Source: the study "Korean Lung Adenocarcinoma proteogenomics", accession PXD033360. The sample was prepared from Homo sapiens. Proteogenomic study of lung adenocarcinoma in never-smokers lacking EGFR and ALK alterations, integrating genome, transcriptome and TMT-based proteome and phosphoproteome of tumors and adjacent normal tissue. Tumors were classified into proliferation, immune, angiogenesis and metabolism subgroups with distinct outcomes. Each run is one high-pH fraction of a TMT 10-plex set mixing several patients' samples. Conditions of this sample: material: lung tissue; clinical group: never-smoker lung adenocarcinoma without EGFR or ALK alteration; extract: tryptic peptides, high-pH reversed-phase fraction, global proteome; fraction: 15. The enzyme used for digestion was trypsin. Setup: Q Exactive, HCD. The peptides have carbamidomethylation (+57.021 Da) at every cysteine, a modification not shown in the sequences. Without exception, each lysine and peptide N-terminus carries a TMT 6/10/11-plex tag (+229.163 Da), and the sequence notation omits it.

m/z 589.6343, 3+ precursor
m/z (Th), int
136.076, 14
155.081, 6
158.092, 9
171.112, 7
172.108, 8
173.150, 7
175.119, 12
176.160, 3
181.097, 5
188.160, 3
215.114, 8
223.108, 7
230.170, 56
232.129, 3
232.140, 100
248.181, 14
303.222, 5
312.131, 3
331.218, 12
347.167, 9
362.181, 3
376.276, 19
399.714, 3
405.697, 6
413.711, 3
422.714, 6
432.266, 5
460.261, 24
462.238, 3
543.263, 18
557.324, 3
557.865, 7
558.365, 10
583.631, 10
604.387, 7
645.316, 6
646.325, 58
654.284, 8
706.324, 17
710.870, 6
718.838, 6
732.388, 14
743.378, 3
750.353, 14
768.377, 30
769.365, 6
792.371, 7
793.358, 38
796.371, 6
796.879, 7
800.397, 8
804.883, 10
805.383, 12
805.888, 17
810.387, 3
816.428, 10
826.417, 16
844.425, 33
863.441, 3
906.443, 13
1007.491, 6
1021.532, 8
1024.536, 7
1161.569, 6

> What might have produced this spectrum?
{"TEEGPTLSYGRDGR": 0.99}

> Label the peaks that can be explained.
[(136.076, "Y immonium"), (155.081, "GP internal"), (158.092, "y1-NH3"), (175.119, "y1"), (215.114, "y2-NH3"), (230.170, "intact tag"), (232.140, "y2"), (303.222, "a1"), (331.218, "b1"), (347.167, "y3"), (362.181, "y6²⁺"), (405.697, "y7²⁺"), (432.266, "a2"), (460.261, "b2"), (462.238, "y8²⁺"), (543.263, "y5-NH3"), (583.631, "precursor-H2O³⁺"), (645.316, "y12-H2O²⁺"), (646.325, "b4"), (706.324, "y6-NH3"), (710.870, "b11²⁺"), (718.838, "y13²⁺"), (743.378, "b5"), (768.377, "b12²⁺"), (792.371, "y7-H2O"), (793.358, "y7-NH3"), (810.387, "y7"), (816.428, "a6"), (826.417, "b6-H2O"), (844.425, "b6"), (906.443, "y8-NH3"), (1007.491, "y9-NH3"), (1161.569, "y11-NH3")]

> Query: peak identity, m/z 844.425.
At m/z 844.425 the ion is b6, which denotes the first 6 residues (TEEGPT), charge 1+.